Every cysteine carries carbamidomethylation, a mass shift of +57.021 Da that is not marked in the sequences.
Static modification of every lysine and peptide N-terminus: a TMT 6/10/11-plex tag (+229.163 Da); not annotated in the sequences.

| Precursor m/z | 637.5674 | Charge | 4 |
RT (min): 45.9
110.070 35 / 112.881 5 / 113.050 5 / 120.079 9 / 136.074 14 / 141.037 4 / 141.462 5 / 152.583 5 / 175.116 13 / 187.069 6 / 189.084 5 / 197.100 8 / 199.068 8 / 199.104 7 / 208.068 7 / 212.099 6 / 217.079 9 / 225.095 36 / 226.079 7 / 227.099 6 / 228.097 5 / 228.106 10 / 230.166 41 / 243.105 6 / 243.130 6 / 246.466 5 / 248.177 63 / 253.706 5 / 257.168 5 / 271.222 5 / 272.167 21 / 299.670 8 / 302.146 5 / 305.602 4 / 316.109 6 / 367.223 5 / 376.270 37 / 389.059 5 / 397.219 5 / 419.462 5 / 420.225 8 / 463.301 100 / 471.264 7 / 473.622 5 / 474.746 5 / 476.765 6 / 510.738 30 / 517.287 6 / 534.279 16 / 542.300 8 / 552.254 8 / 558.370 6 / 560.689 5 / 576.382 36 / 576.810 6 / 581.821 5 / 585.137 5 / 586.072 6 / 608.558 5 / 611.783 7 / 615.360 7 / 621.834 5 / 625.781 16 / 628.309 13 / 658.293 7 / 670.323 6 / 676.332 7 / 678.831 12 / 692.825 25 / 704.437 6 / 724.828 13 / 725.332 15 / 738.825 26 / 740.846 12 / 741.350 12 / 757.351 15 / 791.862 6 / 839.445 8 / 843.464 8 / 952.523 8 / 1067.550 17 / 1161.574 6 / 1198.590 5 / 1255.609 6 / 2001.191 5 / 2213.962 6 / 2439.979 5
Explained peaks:
m/z 376.270: y1 +K
m/z 463.301: y2 +S
m/z 576.382: y3 +L
m/z 704.437: y4 +Q
m/z 740.846: y11++
m/z 839.445: b6
m/z 420.225: b6++
m/z 952.523: b7 +I
m/z 476.765: b7++
m/z 1067.550: b8 +D
m/z 534.279: b8++
m/z 1198.590: b9 +M
m/z 1255.609: b10 +G
m/z 628.309: b10++
m/z 692.825: b11++ +E
m/z 757.351: b12++ +E
m/z 558.370: y3-H2O
m/z 791.862: b13-H2O++
m/z 316.109: int(GEE)
m/z 110.070: imm H
m/z 230.166: cleaved tag
m/z 741.350: y11++ isotope
Call: SHNASIIDMGEESENQLSK, almost certain
Calculated monoisotopic mass: 2546.2688 Da | Intensity explained: 42% | Cleavages seen: 11 of 18 | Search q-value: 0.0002 | From protein: Calcium-dependent secretion activator 1 (Cadps, Q80TJ1) | Residues: 371-389 | Taxon: Mus musculus

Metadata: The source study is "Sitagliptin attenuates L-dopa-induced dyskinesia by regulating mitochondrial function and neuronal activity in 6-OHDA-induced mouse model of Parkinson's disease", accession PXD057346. Organism: Mus musculus. The sample: run type: fraction series; material: striatum; mixed conditions: vehicle + L-dopa and sitagliptin + L-dopa; fraction: fraction 09. The digest was prepared with trypsin. Acquired on Orbitrap Exploris 240 with HCD.